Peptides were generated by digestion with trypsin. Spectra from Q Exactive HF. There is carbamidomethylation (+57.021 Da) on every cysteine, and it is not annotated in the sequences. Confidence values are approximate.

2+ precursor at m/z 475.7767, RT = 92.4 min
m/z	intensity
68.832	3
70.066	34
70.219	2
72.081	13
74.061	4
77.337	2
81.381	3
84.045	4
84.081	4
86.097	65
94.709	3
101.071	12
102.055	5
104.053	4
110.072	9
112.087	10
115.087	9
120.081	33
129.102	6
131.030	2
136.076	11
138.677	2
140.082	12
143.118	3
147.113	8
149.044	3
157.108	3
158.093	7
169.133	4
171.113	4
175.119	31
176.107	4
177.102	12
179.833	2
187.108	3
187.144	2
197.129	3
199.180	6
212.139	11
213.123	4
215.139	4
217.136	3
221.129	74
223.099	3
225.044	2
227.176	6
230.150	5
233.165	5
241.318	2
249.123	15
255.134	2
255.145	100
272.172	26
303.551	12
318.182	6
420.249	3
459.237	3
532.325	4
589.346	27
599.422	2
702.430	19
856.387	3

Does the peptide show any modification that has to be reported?
Negative.

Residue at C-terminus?
That is arginine (R).

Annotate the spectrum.
175.119	y1
272.172	y2
532.325	y4
589.346	y5
702.430	y6
249.123	b2
157.108	y1-H2O
158.093	y1-NH3
255.145	y2-NH3
74.061	a1
221.129	a2
143.118	internal LG-CO
171.113	internal LG
318.182	internal FLG
70.066	immonium P
86.097	immonium L/I
112.087	immonium R-NH3
120.081	immonium F

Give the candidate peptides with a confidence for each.
TFLGFLPR, 0.98

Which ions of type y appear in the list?
y1, y2, y4, y5 and y6.